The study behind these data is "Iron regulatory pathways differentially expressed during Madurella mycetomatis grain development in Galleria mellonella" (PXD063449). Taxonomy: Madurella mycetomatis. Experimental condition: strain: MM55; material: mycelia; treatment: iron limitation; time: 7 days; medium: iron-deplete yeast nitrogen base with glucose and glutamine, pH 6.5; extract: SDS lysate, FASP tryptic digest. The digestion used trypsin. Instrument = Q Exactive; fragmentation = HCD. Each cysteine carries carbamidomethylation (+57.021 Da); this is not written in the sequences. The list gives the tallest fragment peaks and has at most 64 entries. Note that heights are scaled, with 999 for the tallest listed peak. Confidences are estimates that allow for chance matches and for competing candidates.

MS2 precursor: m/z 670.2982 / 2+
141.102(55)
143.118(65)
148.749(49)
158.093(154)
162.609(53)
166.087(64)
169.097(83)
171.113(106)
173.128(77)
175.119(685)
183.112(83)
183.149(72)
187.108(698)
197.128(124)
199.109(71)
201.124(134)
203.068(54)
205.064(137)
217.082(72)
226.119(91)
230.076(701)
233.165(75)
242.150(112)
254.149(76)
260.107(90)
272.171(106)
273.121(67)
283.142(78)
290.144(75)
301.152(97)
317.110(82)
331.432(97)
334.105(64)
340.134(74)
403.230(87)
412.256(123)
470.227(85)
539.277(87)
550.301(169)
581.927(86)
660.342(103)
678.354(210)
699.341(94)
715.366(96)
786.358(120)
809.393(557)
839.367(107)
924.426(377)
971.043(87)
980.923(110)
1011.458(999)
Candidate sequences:
1. GGDVSDMQFLDR - almost certain
PTMs: none | Formula: C55H86N16O21S | Theoretical neutral mass: 1338.5874 Da | Bond coverage: 9 of 11 | Protein's organism: Madurella mycetomatis
Labelled peaks: 1011.458 -> y8, 230.076 -> b3, 187.108 -> internal VS, 175.119 -> y1, 809.393 -> y6, 924.426 -> y7, 678.354 -> y5, 550.301 -> y4, 158.093 -> y1-NH3, 660.342 -> y5-H2O, 260.107 -> internal MQ, 403.230 -> y3, 169.097 -> internal VS-H2O, 290.144 -> y2, 273.121 -> y2-NH3, 334.105 -> internal SDM, 203.068 -> internal SD